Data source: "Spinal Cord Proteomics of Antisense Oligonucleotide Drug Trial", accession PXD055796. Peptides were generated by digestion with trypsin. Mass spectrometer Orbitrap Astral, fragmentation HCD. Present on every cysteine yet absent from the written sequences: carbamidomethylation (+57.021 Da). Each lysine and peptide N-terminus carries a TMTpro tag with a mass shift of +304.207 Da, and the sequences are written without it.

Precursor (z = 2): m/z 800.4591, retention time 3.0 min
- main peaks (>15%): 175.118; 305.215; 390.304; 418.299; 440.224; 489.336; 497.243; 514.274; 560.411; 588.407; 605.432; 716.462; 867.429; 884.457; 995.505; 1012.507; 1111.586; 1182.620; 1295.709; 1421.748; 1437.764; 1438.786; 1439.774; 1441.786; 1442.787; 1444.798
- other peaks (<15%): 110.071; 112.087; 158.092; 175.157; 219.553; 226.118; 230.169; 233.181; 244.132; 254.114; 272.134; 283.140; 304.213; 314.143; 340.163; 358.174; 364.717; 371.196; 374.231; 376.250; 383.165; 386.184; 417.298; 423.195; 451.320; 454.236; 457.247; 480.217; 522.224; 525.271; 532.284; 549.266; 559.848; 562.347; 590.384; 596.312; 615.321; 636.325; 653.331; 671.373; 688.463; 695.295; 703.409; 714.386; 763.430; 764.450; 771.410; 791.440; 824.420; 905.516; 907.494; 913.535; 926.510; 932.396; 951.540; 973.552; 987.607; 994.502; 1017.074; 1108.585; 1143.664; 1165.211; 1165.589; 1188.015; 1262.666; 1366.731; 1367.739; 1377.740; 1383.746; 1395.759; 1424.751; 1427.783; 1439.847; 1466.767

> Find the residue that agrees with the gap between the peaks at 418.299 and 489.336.
Gap: 71.037 | Match: alanine (A) | Residue mass: 71.037

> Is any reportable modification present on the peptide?
Yes. Mods: oxidation on P5.

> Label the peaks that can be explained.
1182.62 = y12, 489.34 = b2, 418.30 = b1, 1111.59 = y11, 884.46 = y9, 390.30 = a1, 175.12 = y1, 305.22 = tag ion, 716.46 = b4, 497.24 = y5-NH3, 588.41 = b3, 514.27 = y5, 867.43 = y9-NH3, 1012.51 = y10, 440.22 = y4-NH3, 560.41 = a3, 457.25 = y4, 771.41 = y8, 596.31 = y6-NH3, 112.09 = imm(R-NH3), 688.46 = a4, 714.39 = y7, 226.12 = int(PQ), 994.50 = y10-H2O, 1143.66 = b9, 283.14 = int(GPQ), 1165.59 = y12-NH3, 158.09 = y1-NH3, 340.16 = int(GPQG)

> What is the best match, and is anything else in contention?
IAVQP(+15.99)GTVGPQGR
Certainty: 90%

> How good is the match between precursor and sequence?
The deviation from the calculated m/z of 800.4605 is -1.8 ppm.

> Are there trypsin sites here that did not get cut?
Missed cleavages: none.